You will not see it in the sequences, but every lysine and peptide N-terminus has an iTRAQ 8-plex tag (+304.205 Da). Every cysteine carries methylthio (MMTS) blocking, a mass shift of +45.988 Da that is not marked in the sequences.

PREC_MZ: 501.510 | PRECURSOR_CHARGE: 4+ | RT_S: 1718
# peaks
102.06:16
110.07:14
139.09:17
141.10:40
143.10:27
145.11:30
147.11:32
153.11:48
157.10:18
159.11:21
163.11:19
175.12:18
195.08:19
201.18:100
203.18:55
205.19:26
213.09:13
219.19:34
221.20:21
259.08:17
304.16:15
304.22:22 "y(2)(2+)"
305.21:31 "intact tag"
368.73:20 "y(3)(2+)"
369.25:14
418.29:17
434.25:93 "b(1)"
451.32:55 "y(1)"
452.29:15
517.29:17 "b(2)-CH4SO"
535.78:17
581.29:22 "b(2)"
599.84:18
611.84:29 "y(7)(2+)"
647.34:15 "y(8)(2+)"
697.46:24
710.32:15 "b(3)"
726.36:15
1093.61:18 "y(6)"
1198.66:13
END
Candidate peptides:
- EM(+15.99)EAELEDERK	confident
Mods: oxidation on M2
Formula: C69[13C]14H139N21[15N]2O31S
Backbone bonds with an ion: 8 of 10

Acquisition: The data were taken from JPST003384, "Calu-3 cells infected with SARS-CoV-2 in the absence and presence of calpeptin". Sample from Homo sapiens. The protease here was trypsin. The experiment used TripleTOF 5600 as its mass spectrometer.